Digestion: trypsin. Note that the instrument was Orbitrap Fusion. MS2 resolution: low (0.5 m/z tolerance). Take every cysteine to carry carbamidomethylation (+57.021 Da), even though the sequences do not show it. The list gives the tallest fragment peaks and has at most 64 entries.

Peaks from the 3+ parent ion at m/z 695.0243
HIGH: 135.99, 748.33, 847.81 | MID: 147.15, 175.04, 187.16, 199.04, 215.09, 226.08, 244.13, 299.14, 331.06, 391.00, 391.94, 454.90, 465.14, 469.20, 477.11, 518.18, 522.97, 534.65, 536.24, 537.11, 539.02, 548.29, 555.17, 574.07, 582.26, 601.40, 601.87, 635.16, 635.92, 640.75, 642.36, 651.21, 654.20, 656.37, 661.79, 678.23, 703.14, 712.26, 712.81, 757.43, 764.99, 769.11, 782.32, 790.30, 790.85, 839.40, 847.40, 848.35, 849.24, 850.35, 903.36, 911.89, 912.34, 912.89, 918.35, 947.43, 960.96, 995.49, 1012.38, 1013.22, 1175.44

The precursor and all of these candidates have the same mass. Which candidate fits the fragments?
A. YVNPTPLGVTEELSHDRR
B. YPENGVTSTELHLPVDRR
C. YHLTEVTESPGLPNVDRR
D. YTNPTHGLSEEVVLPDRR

Best fit: B

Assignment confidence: 0.99
Peak annotations: 175.04 (y1 +R); 331.06 (y2 +R); 642.36 (y5 +PVD); 661.79 (y11(2+)); 712.26 (y12(2+) +T); 790.85 (y14(2+) +GV); 847.81 (y15(2+) +N); 912.34 (y16(2+) +E); 960.96 (y17(2+) +P); 848.35 (b8); 135.99 (imm. Y)